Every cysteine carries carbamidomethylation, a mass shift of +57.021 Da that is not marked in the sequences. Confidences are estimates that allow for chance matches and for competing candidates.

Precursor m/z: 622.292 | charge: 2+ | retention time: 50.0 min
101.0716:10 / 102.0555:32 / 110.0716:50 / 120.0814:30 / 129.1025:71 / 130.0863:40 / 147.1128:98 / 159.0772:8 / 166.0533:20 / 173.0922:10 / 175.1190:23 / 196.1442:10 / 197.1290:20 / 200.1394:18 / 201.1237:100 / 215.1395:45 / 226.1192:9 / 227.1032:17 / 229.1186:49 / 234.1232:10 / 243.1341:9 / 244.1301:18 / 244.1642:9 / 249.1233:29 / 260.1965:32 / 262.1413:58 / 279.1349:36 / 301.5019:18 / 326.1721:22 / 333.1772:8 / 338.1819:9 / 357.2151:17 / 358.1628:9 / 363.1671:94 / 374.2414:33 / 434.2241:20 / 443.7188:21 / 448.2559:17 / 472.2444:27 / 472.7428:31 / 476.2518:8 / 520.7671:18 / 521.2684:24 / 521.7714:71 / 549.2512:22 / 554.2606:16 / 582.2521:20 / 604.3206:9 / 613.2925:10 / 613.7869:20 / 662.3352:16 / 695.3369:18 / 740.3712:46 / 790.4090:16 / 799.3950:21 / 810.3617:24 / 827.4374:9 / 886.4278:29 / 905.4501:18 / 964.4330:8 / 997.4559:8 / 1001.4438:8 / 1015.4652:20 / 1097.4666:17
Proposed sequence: DLESHIDTAN(deam)K [very high, 99%]
Modifications: deamidation on N10
Molecular formula: C51H82N14O22
Calculated monoisotopic mass: 1242.5728 Da
Cleavages seen: 9 of 10
From protein: Myosin-9 (MYH9, P14105)
Measured neutral mass: 1242.569 Da
Residues whose order the peaks leave open: D1-L2
Explained peaks: E immonium at 102.0555 | H immonium at 110.0716 | y(1)-H2O at 129.1025 | y(1)-NH3 at 130.0863 | y(1) at 147.1128 | internal TA at 173.0922 | a(2) at 201.1237 | internal LE-CO at 215.1395 | b(2) at 229.1186 | internal LE at 243.1341 | y(2)-H2O at 244.1301 | y(2) at 262.1413 | y(3) at 333.1772 | internal SHI at 338.1819 | b(3) at 358.1628 | y(4) at 434.2241 | y(8) 2+ at 443.7188 | y(5) at 549.2512 | a(5) at 554.2606 | b(5) at 582.2521 | precursor-H2O 2+ at 613.2925 | precursor-NH3 2+ at 613.7869 | y(6) at 662.3352 | b(6) at 695.3369 | y(7) at 799.3950 | b(7) at 810.3617 | y(8) at 886.4278 | b(9)-H2O at 964.4330 | y(9)-H2O at 997.4559 | y(9) at 1015.4652 | b(10) at 1097.4666

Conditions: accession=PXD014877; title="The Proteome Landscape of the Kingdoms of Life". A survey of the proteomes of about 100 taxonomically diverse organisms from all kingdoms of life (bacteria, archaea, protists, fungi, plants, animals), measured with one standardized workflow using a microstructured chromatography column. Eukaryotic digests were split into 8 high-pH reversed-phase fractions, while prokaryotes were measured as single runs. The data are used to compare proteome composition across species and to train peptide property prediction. Recorded for this sample: organism: Gallus gallus; fraction: high-pH fraction 7. Enzyme: trypsin. Measured on Q Exactive (HCD).